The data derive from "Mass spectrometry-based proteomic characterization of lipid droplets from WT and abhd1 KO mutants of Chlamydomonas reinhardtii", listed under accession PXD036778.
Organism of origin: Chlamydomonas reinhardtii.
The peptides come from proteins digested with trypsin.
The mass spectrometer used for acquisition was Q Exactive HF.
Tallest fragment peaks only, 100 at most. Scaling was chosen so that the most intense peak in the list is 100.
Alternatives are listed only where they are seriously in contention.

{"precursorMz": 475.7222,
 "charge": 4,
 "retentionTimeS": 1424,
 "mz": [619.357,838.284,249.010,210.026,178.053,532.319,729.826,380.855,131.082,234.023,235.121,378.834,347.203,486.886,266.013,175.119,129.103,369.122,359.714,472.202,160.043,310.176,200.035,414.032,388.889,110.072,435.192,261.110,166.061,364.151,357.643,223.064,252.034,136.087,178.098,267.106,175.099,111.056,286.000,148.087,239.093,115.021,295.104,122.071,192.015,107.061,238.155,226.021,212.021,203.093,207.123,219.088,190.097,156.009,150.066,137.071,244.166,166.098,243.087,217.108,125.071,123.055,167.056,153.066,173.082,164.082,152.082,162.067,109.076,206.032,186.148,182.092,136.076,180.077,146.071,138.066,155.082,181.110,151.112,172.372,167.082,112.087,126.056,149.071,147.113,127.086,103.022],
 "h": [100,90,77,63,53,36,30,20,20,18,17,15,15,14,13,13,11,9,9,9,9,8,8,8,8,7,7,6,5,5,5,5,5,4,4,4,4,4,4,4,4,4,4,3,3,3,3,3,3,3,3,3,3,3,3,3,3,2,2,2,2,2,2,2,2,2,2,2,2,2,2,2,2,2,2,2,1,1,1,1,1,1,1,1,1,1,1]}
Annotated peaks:
175.119,y1 +R
347.203,y3 +AT
238.155,y4²⁺ +K
532.319,y5 +G
619.357,y6 +S
310.176,y6²⁺
207.123,y6³⁺
359.714,y7²⁺ +V
729.826,y13²⁺
486.886,y13³⁺
131.082,a2
110.072,imm. H
112.087,imm. R-NH3
Proposed sequence: SASVPHEDEDDVSGKATR
Est. probability: 0.90
Other contenders: none
Mods: none
Precursor error: -0.5 ppm
Share of listed intensity explained: 31%
Source protein: Uncharacterized protein (CHLRE_14g614800v5, A0A2K3CXH2)
Position in protein: 80-97
Protein's organism: Chlamydomonas reinhardtii
Observed mass: 1898.860 Da